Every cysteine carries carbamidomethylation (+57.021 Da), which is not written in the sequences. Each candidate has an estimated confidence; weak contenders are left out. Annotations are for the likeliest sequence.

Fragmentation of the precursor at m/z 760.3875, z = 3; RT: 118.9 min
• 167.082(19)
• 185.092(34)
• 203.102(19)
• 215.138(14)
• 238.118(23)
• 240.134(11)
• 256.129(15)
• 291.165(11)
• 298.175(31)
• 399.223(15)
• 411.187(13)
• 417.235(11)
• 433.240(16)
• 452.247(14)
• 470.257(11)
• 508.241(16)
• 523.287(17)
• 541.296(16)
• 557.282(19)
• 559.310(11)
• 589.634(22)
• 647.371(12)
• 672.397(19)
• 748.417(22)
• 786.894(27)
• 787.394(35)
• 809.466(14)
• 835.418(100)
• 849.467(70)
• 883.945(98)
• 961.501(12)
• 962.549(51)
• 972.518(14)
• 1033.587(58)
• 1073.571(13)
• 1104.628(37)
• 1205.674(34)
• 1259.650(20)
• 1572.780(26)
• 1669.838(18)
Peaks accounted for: 238.118 internal-PSA-H2O; 240.134 b3-H2O; 256.129 internal-PSA; 298.175 internal-SLP; 399.223 internal-EGVL; 411.187 internal-PPTD; 508.241 internal-PPPTD; 672.397 y6; 786.894 y13++; 787.394 y13++ iso1; 809.466 y7; 835.418 y14++; 883.945 y15++; 972.518 y8; 1073.571 y9; 1259.650 y10; 1572.780 y13; 1669.838 y14
First choice: GSLPSAPPPTDWTYHVEGVLR
Reliability: 0.90
Modified residues: none
Theoretical neutral mass: 2278.1382 Da
Matched intensity: 49%
Taxon: Bdellovibrio bacteriovorus
Precursor neutral mass: 2278.141 Da
Probable co-eluting peptide: TTLTAAITTTLAASGK (2+, m/z 760.93): 203.102 b2; 291.165 y3; 417.235 b4; 433.240 y5; 559.310 b6; 647.371 y7; 748.417 y8; 849.467 y9; 962.549 y10; 1033.587 y11; 1104.628 y12; 1205.674 y13

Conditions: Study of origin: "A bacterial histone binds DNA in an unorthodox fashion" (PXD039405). Experimental condition: organism: Bdellovibrio bacteriovorus; material: cells; extract: whole cell extract; method: Q Exactive, HCD, 120 min gradient. Digest: trypsin. The spectra were recorded with HCD fragmentation.